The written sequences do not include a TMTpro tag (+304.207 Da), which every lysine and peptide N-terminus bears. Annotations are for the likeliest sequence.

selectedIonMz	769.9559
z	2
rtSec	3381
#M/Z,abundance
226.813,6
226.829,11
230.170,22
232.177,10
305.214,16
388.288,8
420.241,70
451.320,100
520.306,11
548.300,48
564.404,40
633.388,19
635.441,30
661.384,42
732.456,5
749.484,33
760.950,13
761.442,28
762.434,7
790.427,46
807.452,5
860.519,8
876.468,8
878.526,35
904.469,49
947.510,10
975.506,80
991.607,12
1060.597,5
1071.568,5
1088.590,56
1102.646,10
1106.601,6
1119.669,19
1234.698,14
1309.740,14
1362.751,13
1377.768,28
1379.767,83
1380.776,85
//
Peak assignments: y1 at 451.320 | b6 at 975.506 | b1 at 420.241 | b7 at 1088.590 | b5 at 904.469 | b2 at 548.300 | b4 at 790.427 | b3 at 661.384 | y2 at 564.404 | y5 at 878.526 | y4 at 749.484 | y3 at 635.441 | precursor-NH3 2+ at 761.442 | a3 at 633.388 | y7 at 1119.669 | cleaved tag at 305.214 | precursor-H2O 2+ at 760.950 | y6 at 991.607 | a2 at 520.306 | y7-NH3 at 1102.646 | a6 at 947.510 | y5-H2O at 860.519 | a4 at 762.434 | b7-NH3 at 1071.568 | y4-NH3 at 732.456 | a7 at 1060.597
ID: DQIENAIK
Certainty: very high, 99%
Could also be: none in contention
Mods: only the fixed ones
Chemical formula: C55[13C]14H117N13[15N]4O21
Precursor error: +0.7 ppm
Intensity explained: 72%
Protein: Poxvirus G6 (Bd3605, Q6MHE4)
Position in protein: 211-218
Neutral mass: 1537.897 Da
Residues the ladder does not order: none

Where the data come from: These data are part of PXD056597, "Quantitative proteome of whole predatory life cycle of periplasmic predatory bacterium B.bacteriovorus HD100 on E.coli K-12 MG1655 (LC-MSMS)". Sample origin: Bdellovibrio bacteriovorus HD100. Sample details: strain: HD100 and K-12 MG1655; material: cell pellet; genotype: wild type; medium: Ca/HEPES buffer. Proteins were subjected to digestion with trypsin. Mass spectrometer: Orbitrap Fusion Lumos.